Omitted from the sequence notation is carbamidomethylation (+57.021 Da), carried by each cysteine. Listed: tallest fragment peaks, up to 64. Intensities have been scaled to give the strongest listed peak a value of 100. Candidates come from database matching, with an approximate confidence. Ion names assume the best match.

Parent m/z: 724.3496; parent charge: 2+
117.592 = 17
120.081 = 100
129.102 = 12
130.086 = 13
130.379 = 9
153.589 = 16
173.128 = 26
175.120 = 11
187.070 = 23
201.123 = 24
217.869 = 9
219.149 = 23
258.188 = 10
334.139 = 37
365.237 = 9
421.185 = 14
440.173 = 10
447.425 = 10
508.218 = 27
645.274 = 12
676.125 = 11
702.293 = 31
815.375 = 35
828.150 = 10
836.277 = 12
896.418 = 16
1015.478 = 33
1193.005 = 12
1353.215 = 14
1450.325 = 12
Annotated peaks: 421.185: y(4); 508.218: y(5) +S; 645.274: y(6) +H; 702.293: y(7) +G; 815.375: y(8) +I; 187.070: b(2) +GE; 334.139: b(3) +F; 129.102: y(1)-H2O; 130.086: y(1)-NH3; 173.128: int VT-CO; 201.123: int VT; 120.081: imm(F)
Putative peptide: GEFVTVIGHSGCGK
Assignment confidence: 99%
Alternatives: none found
Modifications: only the fixed ones | Formula: C62H98N18O20S | Error: -5.5 ppm | Matched intensity: 59% | Bond coverage: 7 of 13 | Taxon: Nitrospira moscoviensis | Neutral mass: 1446.685 Da | Stretches of unproven order: G1-E2, V4-V6, G11-K14

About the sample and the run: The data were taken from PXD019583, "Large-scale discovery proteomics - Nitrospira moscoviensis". Sample: Nitrospira moscoviensis. Sample conditions: run type: fraction series; strain: M-1; genome: NZ_CP011801.1; material: cells; medium: NOB mineral salts medium with nitrite; setting: membrane bioreactor, steady state; extract: soluble protein fraction, high pH reversed-phase fractionated; fraction: high pH fraction 8. The enzyme used for digestion was trypsin. The data come from Q Exactive.